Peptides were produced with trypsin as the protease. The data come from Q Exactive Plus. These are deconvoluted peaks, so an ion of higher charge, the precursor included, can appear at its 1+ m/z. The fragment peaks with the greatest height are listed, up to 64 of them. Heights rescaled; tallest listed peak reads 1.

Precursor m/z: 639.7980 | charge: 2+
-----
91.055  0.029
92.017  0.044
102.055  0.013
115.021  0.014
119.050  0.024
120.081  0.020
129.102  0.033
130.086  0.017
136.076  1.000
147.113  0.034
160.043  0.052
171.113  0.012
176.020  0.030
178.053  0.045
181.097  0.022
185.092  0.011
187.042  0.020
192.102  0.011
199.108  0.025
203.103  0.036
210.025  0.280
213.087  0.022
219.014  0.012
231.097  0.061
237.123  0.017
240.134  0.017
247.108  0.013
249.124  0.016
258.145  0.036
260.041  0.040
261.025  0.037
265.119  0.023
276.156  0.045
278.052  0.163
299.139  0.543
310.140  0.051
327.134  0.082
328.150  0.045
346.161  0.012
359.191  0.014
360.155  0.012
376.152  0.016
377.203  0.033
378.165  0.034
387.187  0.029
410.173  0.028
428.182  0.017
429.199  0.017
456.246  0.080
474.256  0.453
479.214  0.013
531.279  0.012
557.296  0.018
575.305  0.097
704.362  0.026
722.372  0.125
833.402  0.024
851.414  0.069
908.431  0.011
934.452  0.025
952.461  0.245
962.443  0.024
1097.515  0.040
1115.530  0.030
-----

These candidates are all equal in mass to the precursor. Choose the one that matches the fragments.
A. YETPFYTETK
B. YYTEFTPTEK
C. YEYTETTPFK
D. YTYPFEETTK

It's B: YYTEFTPTEK. Per candidate, the matched b and y ions number 3 for A, 11 for B, 3 for C and 5 for D.

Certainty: 99%
Peak annotations: 136.076 -> Imm-Y; 299.139 -> a2+; 474.256 -> y4+; 952.461 -> y8+; 722.372 -> y6+; 575.305 -> y5+; 327.134 -> b2+; 456.246 -> y4-H2O+; 851.414 -> y7+; 231.097 -> TE internal; 310.140 -> PTE-H2O internal; 276.156 -> y2+; 328.150 -> PTE internal; 1097.515 -> y9-H2O+; 258.145 -> y2-H2O+; 203.103 -> TE-CO internal; 378.165 -> TEF internal; 147.113 -> y1+; 129.102 -> y1-H2O+; 377.203 -> y3+; 1115.530 -> y9+; 410.173 -> b3-H2O+; 704.362 -> y6-H2O+; 199.108 -> TP internal; 934.452 -> y8-H2O+; 833.402 -> y7-H2O+; 265.119 -> YT internal; 181.097 -> TP-H2O internal; 213.087 -> TE-H2O internal; 120.081 -> Imm-F; 557.296 -> y5-H2O+; 130.086 -> y1-NH3+; 428.182 -> b3+; 429.199 -> TPTE internal; 237.123 -> YT-CO internal; 249.124 -> FT internal; 359.191 -> y3-H2O+; 247.108 -> YT-H2O internal; 479.214 -> TEFT internal; 102.055 -> Imm-E; 360.155 -> TEF-H2O internal; 171.113 -> TP-CO internal